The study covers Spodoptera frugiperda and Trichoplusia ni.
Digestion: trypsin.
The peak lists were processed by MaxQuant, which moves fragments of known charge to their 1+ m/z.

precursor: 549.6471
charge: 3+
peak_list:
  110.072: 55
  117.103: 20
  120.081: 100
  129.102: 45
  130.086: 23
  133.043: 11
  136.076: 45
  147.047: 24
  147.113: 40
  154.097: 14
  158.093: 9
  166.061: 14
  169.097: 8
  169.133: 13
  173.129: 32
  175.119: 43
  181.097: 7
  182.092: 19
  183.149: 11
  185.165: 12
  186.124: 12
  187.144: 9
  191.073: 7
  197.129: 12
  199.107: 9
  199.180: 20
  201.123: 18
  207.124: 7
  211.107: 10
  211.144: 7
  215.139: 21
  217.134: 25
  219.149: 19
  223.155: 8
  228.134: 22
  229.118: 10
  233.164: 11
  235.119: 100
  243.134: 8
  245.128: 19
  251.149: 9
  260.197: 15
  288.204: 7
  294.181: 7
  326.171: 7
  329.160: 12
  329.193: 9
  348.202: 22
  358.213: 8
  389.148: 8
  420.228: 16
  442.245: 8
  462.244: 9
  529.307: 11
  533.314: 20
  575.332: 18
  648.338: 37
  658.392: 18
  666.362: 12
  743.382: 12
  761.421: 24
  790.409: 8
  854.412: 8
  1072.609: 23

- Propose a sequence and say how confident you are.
  VQPHIPTIIDLC[Carbamidomethyl]LK
Assignment confidence: 0.99

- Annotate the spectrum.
  110.07	imm(H)
129.10	y1-H2O
130.09	y1-NH3
133.04	imm(C(cam))
147.11	y1
211.11	b2-NH3
228.13	b2
260.20	y2
348.20	int(PHI)
389.15	int(DLC[Carbamidomethyl])
420.23	y3
462.24	b4
533.31	y4
575.33	b5
648.34	y5
761.42	y6
1072.61	y9

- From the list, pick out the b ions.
  b2, b4 and b5.

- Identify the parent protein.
  Cullin-associated NEDD8-dissociated protein 1 (LOC118274220, A0A2H1WDM1, Spodoptera frugiperda), residues 288 to 301 (not unique: other genes encoding it, 1).

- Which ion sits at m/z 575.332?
  You are looking at b5 at m/z 575.332, which corresponds to the first 5 residues (VQPHI), charge 1+.